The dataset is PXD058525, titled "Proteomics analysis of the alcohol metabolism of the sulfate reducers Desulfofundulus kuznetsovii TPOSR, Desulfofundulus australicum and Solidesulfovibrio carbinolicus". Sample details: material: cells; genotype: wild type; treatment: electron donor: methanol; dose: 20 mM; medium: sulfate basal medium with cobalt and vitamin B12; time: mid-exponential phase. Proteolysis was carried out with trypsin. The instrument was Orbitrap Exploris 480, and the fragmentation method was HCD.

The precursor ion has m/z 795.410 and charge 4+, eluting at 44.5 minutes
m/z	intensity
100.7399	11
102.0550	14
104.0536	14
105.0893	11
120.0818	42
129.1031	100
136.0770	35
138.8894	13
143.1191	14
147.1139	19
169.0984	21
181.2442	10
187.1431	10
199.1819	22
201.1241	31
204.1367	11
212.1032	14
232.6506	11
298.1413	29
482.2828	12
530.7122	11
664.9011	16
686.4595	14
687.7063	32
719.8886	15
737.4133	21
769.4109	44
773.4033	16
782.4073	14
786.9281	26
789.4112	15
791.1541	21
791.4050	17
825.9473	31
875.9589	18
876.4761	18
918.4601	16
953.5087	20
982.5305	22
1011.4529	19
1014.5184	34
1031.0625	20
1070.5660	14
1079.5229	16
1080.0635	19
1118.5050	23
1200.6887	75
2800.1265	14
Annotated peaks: {"147.1139": "y1", "686.4595": "y6", "769.4109": "y14++", "825.9473": "y15++", "982.5305": "y18++", "1031.0625": "y19++", "687.7063": "y19+++", "201.1241": "b2", "1118.5050": "b11", "129.1031": "y1-H2O", "737.4133": "y14-CH4SO++", "791.1541": "precursor-NH3++++", "298.1413": "int(EAP)", "102.0550": "E immonium", "104.0536": "M immonium", "136.0770": "Y immonium", "791.4050": "precursor-NH3++++ isotope"}
Likeliest peptide: VTMDGATIEEAPAEIIGM[Oxidation]GNYEAIKVLQAK
Probability: 60%